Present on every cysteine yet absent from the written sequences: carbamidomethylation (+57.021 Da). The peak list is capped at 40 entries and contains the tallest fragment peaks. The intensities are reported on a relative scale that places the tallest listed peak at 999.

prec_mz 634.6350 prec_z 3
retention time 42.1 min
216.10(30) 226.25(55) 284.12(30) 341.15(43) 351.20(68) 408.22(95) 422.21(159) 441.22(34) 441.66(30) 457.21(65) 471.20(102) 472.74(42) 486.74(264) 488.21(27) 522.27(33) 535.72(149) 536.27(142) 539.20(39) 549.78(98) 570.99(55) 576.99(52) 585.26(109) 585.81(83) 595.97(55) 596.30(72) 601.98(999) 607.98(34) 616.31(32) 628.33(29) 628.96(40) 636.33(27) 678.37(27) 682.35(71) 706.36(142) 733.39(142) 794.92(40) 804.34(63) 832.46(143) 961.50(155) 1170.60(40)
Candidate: SQS[Phospho]RPPAHEVVPGEGFK - fairly confident
Modifications: phosphorylation on S3
Elemental formula: C80H125N24O28P
Monoisotopic mass: 1900.8833 Da
Mass error: -0.1 ppm
Intensity explained: 86%
Bonds covered: 7 of 16
Observed mass: 1900.883 Da
Explained peaks: 216.10 = b(2) | 284.12 = internal PGE | 341.15 = internal PGEG | 351.20 = y(3) | 408.22 = y(8)-NH3++ | 422.21 = b(8)-H3PO4++ | 441.22 = b(4)-H3PO4 | 471.20 = b(8)++ | 472.74 = y(9)-NH3++ | 486.74 = b(9)-H3PO4++ | 488.21 = internal PGEGF | 535.72 = b(9)++ | 536.27 = b(10)-H3PO4++ | 539.20 = b(4) | 549.78 = y(10)++ | 585.26 = b(10)++ | 585.81 = b(11)-H3PO4++ | 601.98 = p-H3PO4+++ | 616.31 = y(6)-H2O | 628.96 = p-NH3+++ | 682.35 = y(13)++ | 706.36 = b(7)-H3PO4 | 733.39 = y(7) | 794.92 = y(15)-H3PO4++ | 804.34 = b(7) | 832.46 = y(8) | 961.50 = y(9) | 1170.60 = b(11)-H3PO4

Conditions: The sample derives from Arabidopsis thaliana. Sample details: strain: Col-0; genotype: wild type; material: shoot; treatment: abscisic acid (ABA); dose: 50 µM; time: 90 min; extract: phosphopeptide enrichment (HAMMOC). Digestion enzyme: trypsin. Acquisition: HCD on Q Exactive.